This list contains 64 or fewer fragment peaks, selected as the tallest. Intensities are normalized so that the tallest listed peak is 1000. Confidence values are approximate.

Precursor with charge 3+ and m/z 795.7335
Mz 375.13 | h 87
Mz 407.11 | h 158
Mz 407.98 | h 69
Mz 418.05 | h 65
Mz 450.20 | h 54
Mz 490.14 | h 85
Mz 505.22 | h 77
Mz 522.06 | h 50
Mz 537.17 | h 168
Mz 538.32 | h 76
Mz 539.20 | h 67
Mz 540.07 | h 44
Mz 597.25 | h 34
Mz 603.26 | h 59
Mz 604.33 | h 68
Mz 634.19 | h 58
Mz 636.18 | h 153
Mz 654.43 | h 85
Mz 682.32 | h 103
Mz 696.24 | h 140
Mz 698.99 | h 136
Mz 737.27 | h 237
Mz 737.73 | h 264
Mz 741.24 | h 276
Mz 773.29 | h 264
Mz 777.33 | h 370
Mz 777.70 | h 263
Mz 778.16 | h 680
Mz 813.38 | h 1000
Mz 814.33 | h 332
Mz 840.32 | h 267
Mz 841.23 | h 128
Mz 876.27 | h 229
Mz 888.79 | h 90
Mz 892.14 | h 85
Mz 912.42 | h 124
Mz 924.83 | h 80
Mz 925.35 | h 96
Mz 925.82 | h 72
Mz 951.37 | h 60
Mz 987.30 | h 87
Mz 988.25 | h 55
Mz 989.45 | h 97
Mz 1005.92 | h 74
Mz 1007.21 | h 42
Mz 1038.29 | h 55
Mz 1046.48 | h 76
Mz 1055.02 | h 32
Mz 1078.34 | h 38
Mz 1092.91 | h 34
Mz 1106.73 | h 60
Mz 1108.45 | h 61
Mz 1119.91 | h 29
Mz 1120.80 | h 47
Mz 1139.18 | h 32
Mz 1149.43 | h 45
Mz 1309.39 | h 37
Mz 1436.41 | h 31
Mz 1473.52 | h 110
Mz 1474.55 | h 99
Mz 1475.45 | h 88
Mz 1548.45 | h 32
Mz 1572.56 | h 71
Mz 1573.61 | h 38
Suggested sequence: FFIMAMVFNENEVPLLDLDK
Probability: 99%
Next best: none found
Modifications: none
Monoisotopic mass: 2384.1796 Da
Error: -0.4 ppm
Share of listed intensity explained: 58%
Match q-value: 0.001
From protein: General transcription and DNA repair factor IIH subunit TFB2 (TFB2, Q02939)
Organism: Saccharomyces cerevisiae
Neutral mass: 2384.179 Da
Order not fixed by the main ion series: N9-E12, P14-L15, L18-K20
Explained peaks: 375.13: y(3); 407.11: y(7)^2; 490.14: y(4); 539.20: b(4); 603.26: y(5); 737.73: b(12)^2; 741.24: b(6); 773.29: y(13)^2; 778.16: b(13)-18^2; 813.38: y(7); 814.33: y(7) isotope; 840.32: b(7); 841.23: b(7) isotope; 888.79: y(15)^2; 892.14: b(15)^2; 912.42: y(8); 987.30: b(8); 988.25: b(8) isotope; 989.45: y(17)^2; 1005.92: b(17)^2; 1046.48: y(18)^2; 1473.52: b(12); 1474.55: b(12) isotope; 1572.56: b(13); 1573.61: b(13) isotope

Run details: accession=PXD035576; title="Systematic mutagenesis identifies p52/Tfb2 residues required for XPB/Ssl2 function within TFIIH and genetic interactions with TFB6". Organism: Saccharomyces cerevisiae. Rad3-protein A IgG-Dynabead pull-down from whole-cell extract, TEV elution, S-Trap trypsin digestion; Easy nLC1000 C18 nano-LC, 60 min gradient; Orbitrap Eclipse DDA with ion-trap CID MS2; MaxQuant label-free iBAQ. Sample conditions: material: Rad3-protein A immunoprecipitate (TFIIH) from whole-cell extract; medium: CSM minus leucine; extract: IgG pull-down, TEV elution, trypsin digest. Proteolytic enzyme: trypsin. Mass spectrometer used: Orbitrap Eclipse. Fragments were measured at unit resolution, so match them within 0.5 m/z.